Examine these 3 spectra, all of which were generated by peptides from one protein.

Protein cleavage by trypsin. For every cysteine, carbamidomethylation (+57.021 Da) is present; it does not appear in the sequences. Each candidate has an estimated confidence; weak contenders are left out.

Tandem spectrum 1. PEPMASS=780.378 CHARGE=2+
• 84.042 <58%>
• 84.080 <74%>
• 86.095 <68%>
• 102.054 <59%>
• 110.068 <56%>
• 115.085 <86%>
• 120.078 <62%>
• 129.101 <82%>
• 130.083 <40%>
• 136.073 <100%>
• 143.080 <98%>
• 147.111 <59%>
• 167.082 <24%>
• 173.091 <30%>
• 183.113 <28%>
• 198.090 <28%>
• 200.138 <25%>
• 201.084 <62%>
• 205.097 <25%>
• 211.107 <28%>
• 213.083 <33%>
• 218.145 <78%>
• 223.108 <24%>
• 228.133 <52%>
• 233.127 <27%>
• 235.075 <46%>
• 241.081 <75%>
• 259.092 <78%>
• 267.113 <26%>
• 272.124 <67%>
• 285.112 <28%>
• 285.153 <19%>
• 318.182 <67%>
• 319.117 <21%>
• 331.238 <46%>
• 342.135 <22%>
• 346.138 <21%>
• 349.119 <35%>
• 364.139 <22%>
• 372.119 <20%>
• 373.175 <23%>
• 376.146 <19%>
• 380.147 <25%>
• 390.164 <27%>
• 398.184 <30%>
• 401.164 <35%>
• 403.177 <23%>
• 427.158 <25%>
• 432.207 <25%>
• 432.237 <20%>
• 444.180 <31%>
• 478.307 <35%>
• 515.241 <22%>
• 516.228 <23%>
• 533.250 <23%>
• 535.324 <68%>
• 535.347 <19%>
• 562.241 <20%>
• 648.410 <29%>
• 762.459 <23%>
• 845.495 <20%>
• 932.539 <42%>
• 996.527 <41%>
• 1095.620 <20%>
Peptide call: AAEEYSM(+15.99)NLGFLAK
Confidence in the match: secure
Identified fragments:
• 84.042 <58%> unknown
• 84.080 <74%> imm. K-NH3
• 86.095 <68%> imm. L/I
• 102.054 <59%> imm. E
• 110.068 <56%> unknown
• 115.085 <86%> a2
• 120.078 <62%> imm. F
• 129.101 <82%> unknown
• 130.083 <40%> unknown
• 136.073 <100%> imm. Y
• 143.080 <98%> b2
• 147.111 <59%> y1
• 167.082 <24%> unknown
• 173.091 <30%> unknown
• 183.113 <28%> unknown
• 198.090 <28%> unknown
• 200.138 <25%> y2-H2O
• 201.084 <62%> unknown
• 205.097 <25%> unknown
• 211.107 <28%> unknown
• 213.083 <33%> unknown
• 218.145 <78%> unknown
• 223.108 <24%> unknown
• 228.133 <52%> unknown
• 233.127 <27%> unknown
• 235.075 <46%> unknown
• 241.081 <75%> unknown
• 259.092 <78%> unknown
• 267.113 <26%> unknown
• 272.124 <67%> b3
• 285.112 <28%> unknown
• 285.153 <19%> unknown
• 318.182 <67%> LGF internal
• 319.117 <21%> unknown
• 331.238 <46%> y3
• 342.135 <22%> unknown
• 346.138 <21%> unknown
• 349.119 <35%> SM(+15.99)N internal
• 364.139 <22%> unknown
• 372.119 <20%> unknown
• 373.175 <23%> a4
• 376.146 <19%> unknown
• 380.147 <25%> EYS internal
• 390.164 <27%> unknown
• 398.184 <30%> unknown
• 401.164 <35%> b4
• 403.177 <23%> unknown
• 427.158 <25%> unknown
• 432.207 <25%> unknown
• 432.237 <20%> unknown
• 444.180 <31%> unknown
• 478.307 <35%> y4
• 515.241 <22%> unknown
• 516.228 <23%> unknown
• 533.250 <23%> unknown
• 535.324 <68%> y5
• 535.347 <19%> unknown
• 562.241 <20%> unknown
• 648.410 <29%> y6
• 762.459 <23%> y7
• 845.495 <20%> y8-CH4SO
• 932.539 <42%> unknown
• 996.527 <41%> y9
• 1095.620 <20%> unknown

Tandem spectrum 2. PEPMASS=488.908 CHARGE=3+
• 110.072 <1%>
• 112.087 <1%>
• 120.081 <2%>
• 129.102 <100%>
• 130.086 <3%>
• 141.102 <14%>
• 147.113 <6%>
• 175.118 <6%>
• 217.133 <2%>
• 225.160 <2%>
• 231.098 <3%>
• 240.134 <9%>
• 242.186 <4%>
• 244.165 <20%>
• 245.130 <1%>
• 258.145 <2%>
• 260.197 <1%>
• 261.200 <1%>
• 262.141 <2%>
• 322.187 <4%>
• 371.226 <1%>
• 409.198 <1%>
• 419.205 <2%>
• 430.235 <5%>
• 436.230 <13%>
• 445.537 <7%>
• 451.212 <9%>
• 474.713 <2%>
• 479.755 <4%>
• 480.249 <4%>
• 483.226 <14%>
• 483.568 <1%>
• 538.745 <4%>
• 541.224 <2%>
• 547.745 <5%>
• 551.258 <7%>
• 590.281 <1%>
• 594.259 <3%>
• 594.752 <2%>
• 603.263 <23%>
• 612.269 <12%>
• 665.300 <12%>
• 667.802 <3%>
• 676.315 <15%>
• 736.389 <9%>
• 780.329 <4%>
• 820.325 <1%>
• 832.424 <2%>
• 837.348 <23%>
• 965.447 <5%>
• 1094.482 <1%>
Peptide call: LKEEKGDNDNFR
Confidence in the match: secure
Identified fragments:
• 110.072 <1%> unknown
• 112.087 <1%> imm. R-NH3
• 120.081 <2%> imm. F
• 129.102 <100%> unknown
• 130.086 <3%> unknown
• 141.102 <14%> unknown
• 147.113 <6%> unknown
• 175.118 <6%> y1
• 217.133 <2%> unknown
• 225.160 <2%> b2-NH3
• 231.098 <3%> unknown
• 240.134 <9%> KE-H2O internal
• 242.186 <4%> b2
• 244.165 <20%> unknown
• 245.130 <1%> unknown
• 258.145 <2%> KE internal
• 260.197 <1%> unknown
• 261.200 <1%> unknown
• 262.141 <2%> unknown
• 322.187 <4%> y2
• 371.226 <1%> b3
• 409.198 <1%> unknown
• 419.205 <2%> y3-NH3
• 430.235 <5%> unknown
• 436.230 <13%> y3
• 445.537 <7%> unknown
• 451.212 <9%> y11+++
• 474.713 <2%> y8-NH3++
• 479.755 <4%> unknown
• 480.249 <4%> unknown
• 483.226 <14%> y8++
• 483.568 <1%> unknown
• 538.745 <4%> y9-H2O++
• 541.224 <2%> unknown
• 547.745 <5%> y9++
• 551.258 <7%> y4
• 590.281 <1%> unknown
• 594.259 <3%> unknown
• 594.752 <2%> unknown
• 603.263 <23%> y10-H2O++
• 612.269 <12%> y10++
• 665.300 <12%> y5
• 667.802 <3%> y11-NH3++
• 676.315 <15%> y11++
• 736.389 <9%> unknown
• 780.329 <4%> y6
• 820.325 <1%> y7-NH3
• 832.424 <2%> unknown
• 837.348 <23%> y7
• 965.447 <5%> y8
• 1094.482 <1%> y9

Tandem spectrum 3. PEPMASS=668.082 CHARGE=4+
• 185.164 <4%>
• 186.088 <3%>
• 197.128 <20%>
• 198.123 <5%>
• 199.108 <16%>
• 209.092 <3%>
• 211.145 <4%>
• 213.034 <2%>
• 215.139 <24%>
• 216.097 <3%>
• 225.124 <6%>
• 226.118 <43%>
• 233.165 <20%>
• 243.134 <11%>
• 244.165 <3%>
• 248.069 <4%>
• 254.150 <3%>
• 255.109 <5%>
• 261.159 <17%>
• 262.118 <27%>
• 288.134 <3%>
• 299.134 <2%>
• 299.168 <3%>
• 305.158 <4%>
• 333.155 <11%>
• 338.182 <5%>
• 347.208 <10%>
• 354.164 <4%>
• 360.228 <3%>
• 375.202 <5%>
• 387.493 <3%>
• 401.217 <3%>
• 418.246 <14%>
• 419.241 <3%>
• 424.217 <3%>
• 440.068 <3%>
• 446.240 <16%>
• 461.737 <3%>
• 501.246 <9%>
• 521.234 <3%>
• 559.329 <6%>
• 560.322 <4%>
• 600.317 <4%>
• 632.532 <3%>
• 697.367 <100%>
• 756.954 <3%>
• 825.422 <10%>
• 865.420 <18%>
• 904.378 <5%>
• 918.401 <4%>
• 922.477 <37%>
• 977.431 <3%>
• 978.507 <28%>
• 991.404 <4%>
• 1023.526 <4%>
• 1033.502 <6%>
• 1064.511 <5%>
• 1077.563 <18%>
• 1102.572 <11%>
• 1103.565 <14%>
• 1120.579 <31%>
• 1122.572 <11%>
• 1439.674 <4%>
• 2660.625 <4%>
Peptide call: GGFIALSQM(+15.99)GDANASIPTPQPVYYR
Confidence in the match: secure
Identified fragments:
• 185.164 <4%> unknown
• 186.088 <3%> AN internal
• 197.128 <20%> PV internal
• 198.123 <5%> PQ-CO internal
• 199.108 <16%> PT internal
• 209.092 <3%> unknown
• 211.145 <4%> IP internal
• 213.034 <2%> unknown
• 215.139 <24%> unknown
• 216.097 <3%> SQ internal
• 225.124 <6%> unknown
• 226.118 <43%> PQ internal
• 233.165 <20%> FI-CO internal
• 243.134 <11%> unknown
• 244.165 <3%> unknown
• 248.069 <4%> unknown
• 254.150 <3%> unknown
• 255.109 <5%> unknown
• 261.159 <17%> FI internal
• 262.118 <27%> b3
• 288.134 <3%> unknown
• 299.134 <2%> unknown
• 299.168 <3%> unknown
• 305.158 <4%> unknown
• 333.155 <11%> unknown
• 338.182 <5%> y2
• 347.208 <10%> a4
• 354.164 <4%> unknown
• 360.228 <3%> unknown
• 375.202 <5%> b4
• 387.493 <3%> unknown
• 401.217 <3%> unknown
• 418.246 <14%> a5
• 419.241 <3%> unknown
• 424.217 <3%> PTPQ internal
• 440.068 <3%> unknown
• 446.240 <16%> b5
• 461.737 <3%> y7++
• 501.246 <9%> y3
• 521.234 <3%> unknown
• 559.329 <6%> b6
• 560.322 <4%> unknown
• 600.317 <4%> y4
• 632.532 <3%> unknown
• 697.367 <100%> y5
• 756.954 <3%> unknown
• 825.422 <10%> y6
• 865.420 <18%> unknown
• 904.378 <5%> unknown
• 918.401 <4%> unknown
• 922.477 <37%> y7
• 977.431 <3%> unknown
• 978.507 <28%> unknown
• 991.404 <4%> unknown
• 1023.526 <4%> y8
• 1033.502 <6%> unknown
• 1064.511 <5%> unknown
• 1077.563 <18%> unknown
• 1102.572 <11%> y9-H2O
• 1103.565 <14%> y9-H2O 13C
• 1120.579 <31%> y9
• 1122.572 <11%> unknown
• 1439.674 <4%> unknown
• 2660.625 <4%> unknown

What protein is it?
Urease subunit beta (ureB, P69996, Helicobacter pylori).

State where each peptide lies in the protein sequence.
AAEEYSMNLGFLAK (185-198), LKEEKGDNDNFR (390-401), GGFIALSQMGDANASIPTPQPVYYR (452-476).

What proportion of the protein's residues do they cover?
51 of 569 residues, which is 9%.